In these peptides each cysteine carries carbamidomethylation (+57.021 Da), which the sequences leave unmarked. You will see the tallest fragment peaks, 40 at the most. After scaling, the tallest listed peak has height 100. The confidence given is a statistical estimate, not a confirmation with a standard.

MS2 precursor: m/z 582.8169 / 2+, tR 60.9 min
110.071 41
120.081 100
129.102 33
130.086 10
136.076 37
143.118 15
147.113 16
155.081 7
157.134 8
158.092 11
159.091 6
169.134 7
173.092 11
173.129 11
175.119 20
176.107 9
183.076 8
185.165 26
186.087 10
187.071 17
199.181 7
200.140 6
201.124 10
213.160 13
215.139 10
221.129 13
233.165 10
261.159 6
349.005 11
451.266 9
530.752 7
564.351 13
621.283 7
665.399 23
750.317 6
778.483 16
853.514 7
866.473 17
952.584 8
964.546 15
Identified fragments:
| m/z | ion |
|---|---|
| 175.12 | y1 +R |
| 451.27 | y3 +LY |
| 564.35 | y4 +L |
| 665.40 | y5 +T |
| 778.48 | y6 +L |
| 964.55 | y8 +GE |
| 158.09 | y1-17 |
| 183.08 | b2-18 |
| 173.09 | a2 |
| 136.08 | Imm-Y |
Proposed sequence: EAGELTLLYR (confidence 99%)
Modifications: none
Mass error: +0.5 ppm
Cleavages seen: 6 of 9
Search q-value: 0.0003
Precursor neutral mass: 1163.619 Da
Order not fixed by the main ion series: E1-A2, G3-E4, L8-Y9

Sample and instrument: Digestion was done with trypsin. Tandem mass spectra were obtained on Orbitrap Exploris 480 by means of HCD fragmentation.